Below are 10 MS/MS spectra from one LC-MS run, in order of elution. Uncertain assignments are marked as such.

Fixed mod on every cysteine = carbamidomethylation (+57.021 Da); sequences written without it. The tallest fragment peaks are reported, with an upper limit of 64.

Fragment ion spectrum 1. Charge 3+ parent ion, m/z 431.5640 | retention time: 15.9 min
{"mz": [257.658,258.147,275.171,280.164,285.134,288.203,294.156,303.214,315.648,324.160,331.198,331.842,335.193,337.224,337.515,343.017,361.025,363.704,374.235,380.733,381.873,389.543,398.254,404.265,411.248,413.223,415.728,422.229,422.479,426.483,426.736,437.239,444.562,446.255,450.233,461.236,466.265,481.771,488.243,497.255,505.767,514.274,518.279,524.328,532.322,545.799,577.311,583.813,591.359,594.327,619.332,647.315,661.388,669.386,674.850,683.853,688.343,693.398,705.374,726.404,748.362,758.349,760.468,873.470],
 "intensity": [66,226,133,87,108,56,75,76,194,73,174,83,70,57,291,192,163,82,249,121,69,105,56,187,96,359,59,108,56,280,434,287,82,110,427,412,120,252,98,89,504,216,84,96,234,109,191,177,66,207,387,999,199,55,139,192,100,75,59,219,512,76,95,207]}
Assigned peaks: 411.25 y3, 524.33 y4, 661.39 y5, 331.20 y5++, 760.47 y6, 380.73 y6++, 446.26 y7++, 481.77 y8++, 545.80 y10++
Rank 1: EAGAAMVHLHVR selected as M+2
Chance of being right: 85%
PTMs: none
Chemical formula: C55H91N19O15S
Protein match: 3-keto-5-aminohexanoate cleavage protein (MXAN_4384, Q1D466)
Order taken from the database: E1-A2, G3-A4, H10-R12

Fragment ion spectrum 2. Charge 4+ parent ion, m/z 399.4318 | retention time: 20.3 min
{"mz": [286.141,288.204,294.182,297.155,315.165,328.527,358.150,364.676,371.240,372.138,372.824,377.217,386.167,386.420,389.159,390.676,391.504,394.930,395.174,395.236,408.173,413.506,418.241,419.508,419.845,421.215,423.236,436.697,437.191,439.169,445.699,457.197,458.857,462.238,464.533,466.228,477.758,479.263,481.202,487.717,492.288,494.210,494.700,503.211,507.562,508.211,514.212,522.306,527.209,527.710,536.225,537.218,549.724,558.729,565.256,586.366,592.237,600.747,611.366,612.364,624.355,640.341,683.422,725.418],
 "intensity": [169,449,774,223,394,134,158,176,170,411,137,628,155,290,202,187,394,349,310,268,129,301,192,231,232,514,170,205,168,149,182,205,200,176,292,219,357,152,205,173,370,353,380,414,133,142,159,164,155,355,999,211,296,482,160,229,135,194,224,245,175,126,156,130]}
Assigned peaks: 294.18 y2, 395.24 y3, 503.21 y8++, 315.17 b3, 462.24 b4, 372.14 b6++, 536.23 b9++, 600.75 b10++, 377.22 y3-H2O, 494.21 y8-H2O++, 494.70 y8-NH3++, 558.73 y9-NH3++, 297.16 b3-H2O, 527.71 b9-NH3++, 592.24 b10-NH3++, 394.93 parent-H2O++++, 395.17 parent-NH3++++
Rank 1: GKEFQDITNETFK with a calcium ion in place of two protons (+37.947 Da) (unlocalised)
Chance of being right: 90%
Protein match: Alkyl hydroperoxide reductase C (ahpC, Q1DC07)

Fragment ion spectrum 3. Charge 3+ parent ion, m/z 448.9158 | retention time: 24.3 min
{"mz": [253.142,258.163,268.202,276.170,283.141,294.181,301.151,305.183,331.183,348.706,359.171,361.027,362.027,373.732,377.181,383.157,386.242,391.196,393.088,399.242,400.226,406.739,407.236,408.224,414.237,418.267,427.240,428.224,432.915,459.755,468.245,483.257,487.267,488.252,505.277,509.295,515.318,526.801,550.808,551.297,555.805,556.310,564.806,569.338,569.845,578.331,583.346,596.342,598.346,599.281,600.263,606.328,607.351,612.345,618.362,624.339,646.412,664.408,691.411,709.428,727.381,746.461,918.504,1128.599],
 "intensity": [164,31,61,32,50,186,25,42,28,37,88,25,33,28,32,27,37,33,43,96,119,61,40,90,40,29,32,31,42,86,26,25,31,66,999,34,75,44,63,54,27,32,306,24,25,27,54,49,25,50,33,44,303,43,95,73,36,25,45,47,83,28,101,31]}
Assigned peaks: 294.18 y2, 408.22 y3, 505.28 y4, 253.14 y4++, 618.36 y5, 746.46 y6, 373.73 y6++, 918.50 y8, 459.76 y8++, 509.30 y9++, 550.81 y10++, 607.35 y11++, 427.24 b4, 599.28 b6, 727.38 b7, 276.17 y2-H2O, 391.20 y3-NH3, 487.27 y4-H2O, 488.25 y4-NH3, 598.35 y11-H2O++, 399.24 a4, 301.15 int. GDK, 359.17 int. PNF, 414.24 int. GDKI
Rank 1: MLT[Dehydrated]VGDKIPNFK
Chance of being right: 90%
PTMs: dehydration on T3
Chemical formula: C62H101N15O16S
Protein match: Alkyl hydroperoxide reductase C (ahpC, Q1DC07)
Order taken from the database: G5-D6, F11-K12

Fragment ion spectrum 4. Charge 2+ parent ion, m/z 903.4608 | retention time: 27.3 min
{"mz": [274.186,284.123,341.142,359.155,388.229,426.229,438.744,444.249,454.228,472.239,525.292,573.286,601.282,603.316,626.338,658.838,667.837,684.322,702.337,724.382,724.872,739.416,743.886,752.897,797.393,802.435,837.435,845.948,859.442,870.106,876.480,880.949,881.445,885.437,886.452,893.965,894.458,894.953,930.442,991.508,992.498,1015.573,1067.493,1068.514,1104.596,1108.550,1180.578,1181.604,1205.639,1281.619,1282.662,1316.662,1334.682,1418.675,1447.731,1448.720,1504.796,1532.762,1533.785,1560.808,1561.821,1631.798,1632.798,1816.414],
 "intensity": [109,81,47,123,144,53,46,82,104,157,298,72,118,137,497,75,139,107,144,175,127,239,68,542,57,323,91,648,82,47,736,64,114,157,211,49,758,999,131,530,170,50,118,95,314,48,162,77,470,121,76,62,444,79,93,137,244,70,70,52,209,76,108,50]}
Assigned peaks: 274.19 y2, 388.23 y3, 525.29 y4, 626.34 y5, 739.42 y6, 876.48 y7, 991.51 y8, 1104.60 y9, 1205.64 y10, 603.32 y10++, 1334.68 y11, 667.84 y11++, 724.38 y12++, 1504.80 y13, 752.90 y13++, 802.44 y14++, 845.95 y15++, 359.16 b4, 472.24 b5, 601.28 b6, 702.34 b7, 930.44 b9, 1067.49 b10, 1180.58 b11, 1281.62 b12, 1418.68 b13, 1532.76 b14, 1631.80 b15, 859.44 y7-NH3, 1316.66 y11-H2O, 658.84 y11-H2O++, 743.89 y13-H2O++, 837.44 y15-NH3++, 284.12 b3-H2O, 341.14 b4-H2O, 454.23 b5-H2O, 684.32 b7-H2O, 797.39 b8-H2O, 444.25 a5, 573.29 a6, 894.46 parent-H2O++, 894.95 parent-NH3++, 1632.80 b15 iso1
Rank 1: N[Deamidated]SVGLETLDHLTHNVR
Chance of being right: 99%
PTMs: deamidation on N1
Chemical formula: C76H124N24O27
Protein match: 4-hydroxyphenylpyruvate dioxygenase (hppD, Q1D8M0)
Order taken from the database: none

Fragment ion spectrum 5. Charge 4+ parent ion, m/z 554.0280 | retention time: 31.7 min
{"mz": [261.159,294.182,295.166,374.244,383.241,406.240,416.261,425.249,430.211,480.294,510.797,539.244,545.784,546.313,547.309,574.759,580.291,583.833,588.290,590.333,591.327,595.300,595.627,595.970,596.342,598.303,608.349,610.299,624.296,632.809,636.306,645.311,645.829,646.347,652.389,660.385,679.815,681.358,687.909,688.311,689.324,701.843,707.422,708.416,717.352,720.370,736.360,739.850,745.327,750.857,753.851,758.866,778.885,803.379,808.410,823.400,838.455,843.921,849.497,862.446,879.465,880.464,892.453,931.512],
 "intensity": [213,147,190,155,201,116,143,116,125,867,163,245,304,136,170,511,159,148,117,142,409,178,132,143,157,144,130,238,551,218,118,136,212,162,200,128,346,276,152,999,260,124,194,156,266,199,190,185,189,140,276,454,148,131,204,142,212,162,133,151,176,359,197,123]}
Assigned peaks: 383.24 y3, 480.29 y4, 608.35 y5, 707.42 y6, 838.46 y7, 645.31 y11++, 701.84 y12++, 758.87 y13++, 808.41 y14++, 843.92 y15++, 892.45 y16++, 595.30 y16+++, 430.21 b4, 598.30 b6, 591.33 y5-NH3, 636.31 y11-H2O++, 580.29 b6-H2O
Rank 1: QLGMPAVNLDAVQMVQPHVK + a calcium ion in place of two protons (+37.947 Da) (site open)
Chance of being right: 90%
Protein match: General secretion pathway protein E, N-terminal domain protein (MXAN_4667, Q1D3E0)

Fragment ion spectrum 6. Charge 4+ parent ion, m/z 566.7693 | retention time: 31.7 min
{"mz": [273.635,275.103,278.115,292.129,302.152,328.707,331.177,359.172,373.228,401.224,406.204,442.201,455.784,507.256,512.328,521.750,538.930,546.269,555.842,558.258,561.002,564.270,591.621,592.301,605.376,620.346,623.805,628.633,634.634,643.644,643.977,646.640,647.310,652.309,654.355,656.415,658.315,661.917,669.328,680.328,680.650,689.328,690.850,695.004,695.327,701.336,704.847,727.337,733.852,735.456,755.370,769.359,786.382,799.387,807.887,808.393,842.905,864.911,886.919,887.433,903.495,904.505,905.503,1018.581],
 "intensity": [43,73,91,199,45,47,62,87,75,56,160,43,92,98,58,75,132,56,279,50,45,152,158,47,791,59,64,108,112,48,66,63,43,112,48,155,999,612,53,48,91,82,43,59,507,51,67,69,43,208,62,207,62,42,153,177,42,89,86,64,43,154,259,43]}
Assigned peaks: 406.20 y4, 507.26 y5, 564.27 y6, 727.34 y7, 807.89 y16++, 886.92 y18++, 292.13 b2, 331.18 y3-H2O, 546.27 y6-H2O, 273.64 y6-H2O++, 799.39 y16-NH3++, 275.10 b2-NH3, 808.39 y16++ iso1
Rank 1: YQAEGTPLVVLAGAEYGTGSSR and a potassium ion in place of a proton (+37.956 Da), position not fixed by the fragments
Chance of being right: 40%

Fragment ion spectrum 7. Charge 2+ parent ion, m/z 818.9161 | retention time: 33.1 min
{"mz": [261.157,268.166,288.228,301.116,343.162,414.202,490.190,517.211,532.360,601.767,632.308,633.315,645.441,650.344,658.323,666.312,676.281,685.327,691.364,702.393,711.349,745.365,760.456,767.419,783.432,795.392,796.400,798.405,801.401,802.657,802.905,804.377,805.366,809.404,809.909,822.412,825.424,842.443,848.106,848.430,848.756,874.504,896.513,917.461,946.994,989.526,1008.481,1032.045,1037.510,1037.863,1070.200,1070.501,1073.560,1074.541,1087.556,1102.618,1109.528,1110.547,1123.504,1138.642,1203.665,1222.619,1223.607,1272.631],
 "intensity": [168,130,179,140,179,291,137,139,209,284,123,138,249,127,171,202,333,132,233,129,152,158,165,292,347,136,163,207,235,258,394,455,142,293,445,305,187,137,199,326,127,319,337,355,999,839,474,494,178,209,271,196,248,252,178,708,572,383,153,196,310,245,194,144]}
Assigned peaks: 261.16 y2, 691.36 y6, 822.41 y7, 1008.48 y8, 1109.53 y9, 1222.62 y10, 343.16 b3, 414.20 b4, 805.37 y7-NH3, 796.40 b7-H2O, 809.40 parent-H2O++, 809.91 parent-NH3++, 301.12 int. NDA
Rank 1: LNDALTWMSTELNK selected as M+1
Chance of being right: 90%
PTMs: none
Chemical formula: C71H114N18O24S
Protein match: Alpha-2-macroglobulin (MXAN_2417, Q1D9N6)
Order taken from the database: L1-D3, S9-L12, N13-K14

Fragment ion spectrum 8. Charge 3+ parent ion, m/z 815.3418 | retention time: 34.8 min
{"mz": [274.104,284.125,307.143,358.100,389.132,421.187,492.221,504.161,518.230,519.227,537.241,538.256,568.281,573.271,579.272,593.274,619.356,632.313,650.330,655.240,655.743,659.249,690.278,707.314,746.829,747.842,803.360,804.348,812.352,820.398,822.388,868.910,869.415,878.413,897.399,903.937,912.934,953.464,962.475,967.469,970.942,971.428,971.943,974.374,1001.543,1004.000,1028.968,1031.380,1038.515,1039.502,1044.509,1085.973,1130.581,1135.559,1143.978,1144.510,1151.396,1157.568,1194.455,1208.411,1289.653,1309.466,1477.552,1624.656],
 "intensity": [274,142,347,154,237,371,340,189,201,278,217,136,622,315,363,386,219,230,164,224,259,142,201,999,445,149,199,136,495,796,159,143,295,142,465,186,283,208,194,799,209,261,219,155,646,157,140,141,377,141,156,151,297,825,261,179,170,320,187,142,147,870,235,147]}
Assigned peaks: none made
Rank 1: no confident match

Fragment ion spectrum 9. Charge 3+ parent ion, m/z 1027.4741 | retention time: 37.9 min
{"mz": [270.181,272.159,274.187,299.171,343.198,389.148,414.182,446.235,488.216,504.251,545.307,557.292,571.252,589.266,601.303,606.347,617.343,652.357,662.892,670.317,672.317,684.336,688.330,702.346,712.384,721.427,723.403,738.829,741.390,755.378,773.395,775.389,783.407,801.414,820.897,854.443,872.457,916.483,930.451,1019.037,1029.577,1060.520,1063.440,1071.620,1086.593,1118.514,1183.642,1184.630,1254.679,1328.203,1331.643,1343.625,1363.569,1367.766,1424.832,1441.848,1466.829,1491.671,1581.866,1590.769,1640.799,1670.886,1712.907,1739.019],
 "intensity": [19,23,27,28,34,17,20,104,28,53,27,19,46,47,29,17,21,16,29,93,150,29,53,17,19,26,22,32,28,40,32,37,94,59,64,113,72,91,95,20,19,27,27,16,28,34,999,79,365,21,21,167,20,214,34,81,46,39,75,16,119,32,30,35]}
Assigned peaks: 446.24 y4, 545.31 y5, 775.39 y7, 1060.52 y10, 1331.64 y13, 1491.67 y14, 1063.44 b11, 1363.57 b13
Rank 1: FPGGGNDPASYWNLLCN[Deamidated]GVDAVTEVPSSR
Chance of being right: 70%

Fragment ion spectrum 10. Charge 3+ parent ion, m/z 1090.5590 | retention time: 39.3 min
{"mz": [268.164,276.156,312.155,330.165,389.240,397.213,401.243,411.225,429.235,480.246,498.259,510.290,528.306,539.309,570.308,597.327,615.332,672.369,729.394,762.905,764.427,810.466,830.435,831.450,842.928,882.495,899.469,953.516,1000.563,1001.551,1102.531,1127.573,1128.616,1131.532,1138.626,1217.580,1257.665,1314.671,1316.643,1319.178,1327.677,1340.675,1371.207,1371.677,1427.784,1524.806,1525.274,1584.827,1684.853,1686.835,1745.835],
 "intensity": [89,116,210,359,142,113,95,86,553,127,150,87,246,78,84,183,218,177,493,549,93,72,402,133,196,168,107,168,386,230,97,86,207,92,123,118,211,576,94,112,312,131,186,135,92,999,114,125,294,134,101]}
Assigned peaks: 276.16 y2, 389.24 y3, 672.37 y5, 729.39 y6, 830.44 y7, 1000.56 y9, 1128.62 y10, 1257.67 y11, 1314.67 y12, 1524.81 y14, 762.91 y14++, 1684.85 y15, 842.93 y15++, 899.47 y16++, 1327.68 y25++, 1371.21 y26++, 330.17 b3, 429.24 b4, 528.31 b5, 615.33 b6, 882.50 b9, 953.52 b10, 1584.83 b16, 1319.18 y25-NH3++, 312.16 b3-H2O, 411.23 b4-H2O, 510.29 b5-H2O, 597.33 b6-H2O, 401.24 a4, 268.16 int. PGL
Rank 1: VTEVVSPGLALCSGTLCPLGEQGLTGPWLEK selected as M+1
Chance of being right: 99%
PTMs: only the fixed ones
Chemical formula: C144H234N36O46S2
Protein match: SNF2/helicase domain protein (MXAN_2258, Q1DA44)
Order taken from the database: V1-E3, P7-L9, L11-T15, P18-L19, G23-L24, P27-W28, E30-K31

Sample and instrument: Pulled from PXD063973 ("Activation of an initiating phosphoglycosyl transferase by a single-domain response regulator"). organism=Myxococcus xanthus DK 1622. Experimental condition: strain: DK1622 background; material: cells. The digest was prepared with trypsin. MS/MS on Orbitrap Exploris 480, fragmentation by HCD.